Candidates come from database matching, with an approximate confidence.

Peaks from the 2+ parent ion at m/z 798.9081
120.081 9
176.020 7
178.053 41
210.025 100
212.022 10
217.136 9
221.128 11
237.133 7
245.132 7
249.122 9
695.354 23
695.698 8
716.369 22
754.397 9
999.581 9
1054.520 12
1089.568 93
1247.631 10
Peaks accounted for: 716.369: y(7) | 1089.568: y(10) +PYI | 1247.631: y(12) +SA | 249.122: b(2) +TF | 221.128: a(2) | 120.081: F immonium
Best candidate: TFTSAPYIVAGNAER
Conf.: 90%
Alternatives: n/a
Calculated mass: 1595.7944 Da
Error: +4.6 ppm
Explained intensity: 39%
Bonds covered: 4 of 14
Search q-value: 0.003
Protein: LysM domain-containing protein (PA0020, Q9I7A7)
Measured neutral mass: 1595.802 Da

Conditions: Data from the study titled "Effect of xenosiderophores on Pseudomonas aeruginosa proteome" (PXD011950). Sample organism: Pseudomonas aeruginosa PAO1. Sample details: strain: PAO1; material: cell lysate; medium: iron-starvation medium. The protein sample was treated with trypsin for digestion. MS/MS acquired on Q Exactive.